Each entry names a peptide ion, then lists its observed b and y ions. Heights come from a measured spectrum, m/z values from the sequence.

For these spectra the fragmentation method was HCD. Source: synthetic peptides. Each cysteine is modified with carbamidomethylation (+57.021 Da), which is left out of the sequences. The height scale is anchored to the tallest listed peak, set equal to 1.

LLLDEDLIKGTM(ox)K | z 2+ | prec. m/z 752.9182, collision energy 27
147.113[0.07] <y1>
227.175[0.67] <b2>
294.148[0.05] <y2>
340.259[0.10] <b3>
395.196[0.02] <y3>
452.217[0.28] <y4>
455.286[0.14] <b4>
525.779[0.09] <y9²⁺>
580.312[0.28] <y5>
583.292[0.16] <y10²⁺>
584.329[0.05] <b5>
639.834[1.00] <y11²⁺>
693.396[0.18] <y6>
696.376[0.32] <y12²⁺>
699.356[0.21] <b6>
806.480[0.16] <y7>
812.440[0.18] <b7>
921.507[0.19] <y8>
925.524[0.08] <b8>
1050.550[0.21] <y9>
1110.641[0.01] <b10>
1165.577[0.40] <y10>
1211.688[0.04] <b11>
1278.661[0.32] <y11>
1358.724[0.02] <b12>

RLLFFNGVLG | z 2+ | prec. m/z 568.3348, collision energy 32
189.123[0.48] <y2>
270.192[0.01] <b2>
339.210[0.02] <b5²⁺>
383.277[0.05] <b3>
396.232[0.06] <b6²⁺>
424.742[0.23] <b7²⁺>
474.277[0.01] <b8²⁺>
530.345[0.14] <b4>
677.413[0.13] <b5>
791.456[0.06] <b6>
848.478[0.97] <b7>
947.546[1.00] <b8>

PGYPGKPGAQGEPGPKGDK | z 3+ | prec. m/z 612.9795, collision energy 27
147.113[0.02] <y1>
155.081[0.23] <b2>
318.145[0.29] <b3>
349.695[0.06] <y7²⁺>
413.216[0.01] <b9²⁺>
415.198[0.02] <b4>
472.219[0.01] <b5>
477.246[0.01] <b10²⁺>
505.756[0.02] <b11²⁺>
570.278[0.14] <b12²⁺>
570.786[0.05] <y12²⁺>
600.314[0.02] <b6>
619.312[0.11] <y13²⁺>
683.360[0.11] <y14²⁺>
698.383[0.17] <y7>
711.870[0.04] <y15²⁺>
754.388[0.01] <b8>
760.397[1.00] <y16²⁺>
825.425[0.01] <b9>
841.928[0.12] <y17²⁺>
845.913[0.03] <b18²⁺>
870.439[0.21] <y18²⁺>
884.447[0.04] <y9>
1139.548[0.03] <b12>
1140.564[0.02] <y12>
1237.617[0.06] <y13>

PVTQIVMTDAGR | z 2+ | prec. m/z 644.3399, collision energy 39
175.119[1.00] <y1>
197.128[0.77] <b2>
232.140[0.10] <y2>
298.176[0.27] <b3>
303.178[0.86] <y3>
418.204[0.07] <y4>
426.235[0.19] <b4>
519.252[0.17] <y5>
539.319[0.06] <b5>
650.293[0.32] <y6>
749.361[0.62] <y7>
862.445[0.36] <y8>
990.504[0.19] <y9>
1091.551[0.36] <y10>
1190.620[0.14] <y11>